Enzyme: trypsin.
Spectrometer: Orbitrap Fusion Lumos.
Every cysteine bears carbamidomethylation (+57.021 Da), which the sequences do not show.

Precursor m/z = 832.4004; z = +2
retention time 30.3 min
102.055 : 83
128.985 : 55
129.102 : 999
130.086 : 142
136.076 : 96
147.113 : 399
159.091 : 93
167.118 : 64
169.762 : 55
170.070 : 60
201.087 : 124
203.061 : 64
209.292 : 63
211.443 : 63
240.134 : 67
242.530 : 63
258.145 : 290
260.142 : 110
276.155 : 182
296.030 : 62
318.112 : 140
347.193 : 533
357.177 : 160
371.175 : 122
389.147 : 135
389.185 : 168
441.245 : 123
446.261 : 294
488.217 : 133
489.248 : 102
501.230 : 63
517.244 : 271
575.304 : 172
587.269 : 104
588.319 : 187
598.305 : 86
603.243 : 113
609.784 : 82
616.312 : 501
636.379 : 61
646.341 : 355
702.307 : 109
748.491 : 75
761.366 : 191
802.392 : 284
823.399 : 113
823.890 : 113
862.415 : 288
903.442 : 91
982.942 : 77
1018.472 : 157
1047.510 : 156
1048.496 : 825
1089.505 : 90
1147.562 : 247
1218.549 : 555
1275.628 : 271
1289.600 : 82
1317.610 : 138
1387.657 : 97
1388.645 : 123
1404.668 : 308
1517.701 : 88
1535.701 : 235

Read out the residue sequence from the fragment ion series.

The precursor at m/z 832.4004 with charge 2+ has a neutral mass of 1662.786 Da.

The y series is read from the C-terminus and starts from water plus a proton (19.018):
y1 147.113: +128.095 = K
y2 276.155: +129.042 = E
y3 347.193: +71.038 = A
y4 446.261: +99.068 = V
y5 575.304: +129.043 = E
y6 646.341: +71.037 = A
y7 761.366: +115.025 = perhaps D
y8 862.415: +101.049 = T
y9 1048.496: +186.081 = W
y10 1147.562: +99.066 = V
y(n) 1275.628: +128.066 = a mass that would fit Q, or A + G
y(n) 1404.668: +129.040 = E
y(n) 1535.701: +131.033 = M
Subtracting the last y ion from MH+: 128.09 = K

The b series goes from the N-terminus, and its starting value is a proton (1.007):
b2 260.142: +259.135 = a mass that would fit K + M
b3 389.185: +129.043 = E
b(n) 517.244: +128.059 = a mass that would fit Q, or A + G
b(n) 616.312: +99.068 = V
b(n) 802.392: +186.080 = W
b(n) 903.442: +101.050 = T
b(n) 1018.472: +115.030 = perhaps D
b(n) 1089.505: +71.033 = A
b(n) 1218.549: +129.044 = E
b(n) 1317.610: +99.061 = V
b(n) 1388.645: +71.035 = A
b(n) 1517.701: +129.056 = E
From the last b ion to the whole peptide (MH+, less water): 128.08 = K

Reading, N- to C-terminus: KME(128.059 Da)VWT(115.030 Da)AEVAEK (unresolved stretches are given as masses).

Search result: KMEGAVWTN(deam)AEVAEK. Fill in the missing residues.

GA weighs 128.059, for the gap of 128.059.
N(deam) weighs 115.027, for the gap of 115.030.
The whole peptide comes to 1662.792 Da, against 1662.786 measured.

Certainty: secure
Assigned peaks:
y1-H2O	129.102
y9	1048.496
b11	1218.549
y3	347.193
b6	616.312
y1	147.113
y6	646.341
y13	1404.668
y4	446.261
y2-H2O	258.145
y8	862.415
b7	802.392
b5	517.244
y12	1275.628
y10	1147.562
y14	1535.701
y7	761.366
a6	588.319
y2	276.155
y5	575.304
b3	389.185
EGAV internal	357.177
b9	1018.472
y1-NH3	130.086
MEG internal	318.112
b12	1317.610
MEGA internal	389.147
AE internal	201.087
b13	1388.645
b3-H2O	371.175
precursor-NH3++	823.890
precursor-H2O++	823.399
b2	260.142
a5	489.248
imm W	159.091
b8	903.442
b10	1089.505
b14	1517.701
b6-H2O	598.305
imm E	102.055
b11++	609.784
b9-NH3++	501.230